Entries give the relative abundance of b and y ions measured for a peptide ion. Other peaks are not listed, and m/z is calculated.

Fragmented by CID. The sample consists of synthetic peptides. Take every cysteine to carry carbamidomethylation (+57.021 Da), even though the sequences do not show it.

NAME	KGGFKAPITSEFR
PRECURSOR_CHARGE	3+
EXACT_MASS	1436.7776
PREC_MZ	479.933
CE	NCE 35
Ion m/z | Abundance (%) | assignment
:--- | :--- | :---
175.119 | 2 | y1
269.635 | 1 | y4²⁺
295.176 | 2 | b6²⁺
320.158 | 4 | y5²⁺
322.187 | 40 | y2
343.703 | 6 | b7²⁺
376.701 | 1 | y6²⁺
390.214 | 7 | b4
400.245 | 31 | b8²⁺
425.227 | 32 | y7²⁺
451.230 | 14 | y3
460.745 | 8 | y8²⁺
494.285 | 1 | b10²⁺
518.309 | 11 | b5
524.793 | 2 | y9²⁺
538.262 | 26 | y4
558.806 | 18 | b11²⁺
589.346 | 13 | b6
598.327 | 7 | y10²⁺
626.838 | 6 | y11²⁺
632.340 | 2 | b12²⁺
639.310 | 68 | y5
655.349 | 100 | y12²⁺
752.394 | 8 | y6
799.482 | 2 | b8
849.446 | 21 | y7
920.484 | 8 | y8

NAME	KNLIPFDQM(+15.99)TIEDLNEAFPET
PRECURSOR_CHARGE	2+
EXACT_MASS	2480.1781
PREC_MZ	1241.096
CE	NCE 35
Ion m/z | Abundance (%) | assignment
:--- | :--- | :---
346.161 | 10 | y3
356.229 | 3 | b3
469.313 | 70 | b4
493.229 | 33 | y4
564.266 | 4 | y5
566.366 | 3 | b5
693.309 | 4 | y6
713.434 | 7 | b6
781.382 | 2 | b13²⁺
807.352 | 5 | y7
828.461 | 33 | b7
894.945 | 2 | b15²⁺
920.436 | 6 | y8
956.520 | 11 | b8
959.467 | 6 | b16²⁺
994.985 | 9 | b17²⁺
1035.463 | 4 | y9
1068.520 | 100 | b18²⁺
1103.555 | 13 | b9
1117.046 | 6 | b19²⁺
1164.505 | 19 | y10
1181.567 | 37 | b20²⁺
1204.603 | 10 | b10
1277.590 | 3 | y11
1317.687 | 44 | b11
1378.637 | 2 | y12
1446.730 | 22 | b12
1525.673 | 2 | y13
1561.757 | 17 | b13
1653.731 | 13 | y14
1674.841 | 19 | b14
1768.758 | 2 | y15
1788.884 | 11 | b15
1917.926 | 14 | b16
1988.963 | 34 | b17

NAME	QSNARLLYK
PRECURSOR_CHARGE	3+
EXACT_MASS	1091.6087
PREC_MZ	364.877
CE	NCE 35
Ion m/z | Abundance (%) | assignment
:--- | :--- | :---
310.176 | 50 | y2
346.726 | 100 | y5²⁺
382.245 | 50 | y6²⁺
423.260 | 67 | y3
439.266 | 33 | y7²⁺
473.759 | 50 | b8²⁺
482.782 | 50 | y8²⁺

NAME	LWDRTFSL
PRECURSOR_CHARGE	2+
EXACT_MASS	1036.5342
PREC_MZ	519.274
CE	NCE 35
Ion m/z | Abundance (%) | assignment
:--- | :--- | :---
219.134 | 29 | y2
300.171 | 36 | b2
366.202 | 4 | y3
369.693 | 1 | y6²⁺
410.211 | 5 | b6²⁺
415.198 | 9 | b3
453.727 | 59 | b7²⁺
462.732 | 18 | y7²⁺
467.250 | 4 | y4
571.299 | 7 | b4
623.351 | 9 | y5
672.346 | 9 | b5
738.378 | 100 | y6
819.415 | 62 | b6
906.447 | 30 | b7
924.457 | 12 | y7

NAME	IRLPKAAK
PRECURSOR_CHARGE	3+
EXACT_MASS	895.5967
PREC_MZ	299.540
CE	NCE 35
Ion m/z | Abundance (%) | assignment
:--- | :--- | :---
135.600 | 2 | b2²⁺
145.097 | 3 | y3²⁺
147.113 | 33 | y1
192.142 | 3 | b3²⁺
218.150 | 20 | y2
257.671 | 14 | y5²⁺
270.192 | 42 | b2
289.187 | 91 | y3
304.716 | 7 | b5²⁺
314.213 | 5 | y6²⁺
340.234 | 47 | b6²⁺
375.753 | 78 | b7²⁺
383.277 | 100 | b3
392.264 | 89 | y7²⁺
417.282 | 9 | y4
480.329 | 6 | b4
514.335 | 3 | y5
608.424 | 5 | b5

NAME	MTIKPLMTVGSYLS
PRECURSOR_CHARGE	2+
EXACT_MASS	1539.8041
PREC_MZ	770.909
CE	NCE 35
Ion m/z | Abundance (%) | assignment
:--- | :--- | :---
219.134 | 2 | y2
346.180 | 4 | b3
382.197 | 5 | y3
469.229 | 3 | y4
474.274 | 12 | b4
508.288 | 15 | b9²⁺
526.251 | 12 | y5
536.798 | 9 | b10²⁺
571.327 | 53 | b5
580.314 | 11 | b11²⁺
598.323 | 3 | y11²⁺
625.319 | 20 | y6
654.865 | 13 | y12²⁺
661.846 | 32 | b12²⁺
684.411 | 18 | b6
705.389 | 20 | y13²⁺
718.388 | 100 | b13²⁺
726.367 | 29 | y7
815.452 | 41 | b7
857.407 | 8 | y8
916.499 | 26 | b8
970.491 | 3 | y9
1015.568 | 61 | b9
1067.544 | 34 | y10
1072.589 | 12 | b10
1159.621 | 28 | b11
1195.639 | 16 | y11
1308.723 | 7 | y12
1322.685 | 32 | b12

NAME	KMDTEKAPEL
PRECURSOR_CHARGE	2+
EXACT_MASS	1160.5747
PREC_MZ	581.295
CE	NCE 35
Ion m/z | Abundance (%) | assignment
:--- | :--- | :---
260.143 | 6 | b2
261.145 | 13 | y2
279.168 | 2 | y5²⁺
358.197 | 66 | y3
375.170 | 25 | b3
429.234 | 21 | y4
451.727 | 17 | y8²⁺
476.217 | 4 | b4
515.747 | 100 | b9²⁺
517.247 | 6 | y9²⁺
557.329 | 34 | y5
605.260 | 13 | b5
686.372 | 13 | y6
733.355 | 25 | b6
787.420 | 40 | y7
804.392 | 55 | b7
901.445 | 13 | b8
902.447 | 55 | y8
1030.487 | 2 | b9
1033.487 | 55 | y9

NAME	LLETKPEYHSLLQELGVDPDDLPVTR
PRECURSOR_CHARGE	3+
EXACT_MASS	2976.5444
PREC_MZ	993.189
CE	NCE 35
Ion m/z | Abundance (%) | assignment
:--- | :--- | :---
356.218 | 1 | b3
375.235 | 1 | y3
456.743 | 1 | y8²⁺
457.266 | 5 | b4
472.288 | 17 | y4
487.763 | 1 | b8²⁺
514.256 | 2 | y9²⁺
556.293 | 3 | b9²⁺
585.372 | 25 | y5
599.809 | 4 | b10²⁺
648.843 | 4 | y12²⁺
656.351 | 4 | b11²⁺
682.413 | 2 | b6
700.399 | 7 | y6
712.893 | 7 | b12²⁺
713.365 | 8 | y13²⁺
776.922 | 13 | b13²⁺
777.394 | 12 | y14²⁺
811.456 | 6 | b7
815.426 | 6 | y7
833.936 | 7 | y15²⁺
841.443 | 50 | b14²⁺
890.478 | 8 | y16²⁺
897.985 | 81 | b15²⁺
912.479 | 100 | y8
926.496 | 46 | b16²⁺
933.994 | 12 | y17²⁺
974.519 | 14 | b8
976.030 | 70 | b17²⁺
1002.523 | 1 | y18²⁺
1027.505 | 63 | y9
1033.544 | 91 | b18²⁺
1082.070 | 3 | b19²⁺
1084.055 | 6 | y19²⁺
1111.578 | 8 | b9
1126.574 | 24 | y10
1139.584 | 4 | b20²⁺
1148.576 | 3 | y20²⁺
1183.595 | 65 | y11
1197.097 | 29 | b21²⁺
1198.610 | 27 | b10
1253.639 | 33 | b22²⁺
1261.150 | 4 | y22²⁺
1296.679 | 17 | y12
1302.166 | 1 | b23²⁺
1311.694 | 9 | b11
1351.700 | 4 | b24²⁺
1376.195 | 2 | y24²⁺
1402.224 | 2 | b25²⁺
1424.778 | 6 | b12
1425.722 | 13 | y13
1552.837 | 3 | b13
1553.781 | 5 | y14
1666.865 | 3 | y15
1681.880 | 2 | b14

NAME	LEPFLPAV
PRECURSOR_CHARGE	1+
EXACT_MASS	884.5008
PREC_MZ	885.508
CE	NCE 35
Ion m/z | Abundance (%) | assignment
:--- | :--- | :---
286.176 | 10 | y3
340.187 | 2 | b3
399.260 | 4 | y4
487.255 | 5 | b4
600.339 | 100 | b5
643.381 | 63 | y6
697.392 | 3 | b6
768.429 | 14 | b7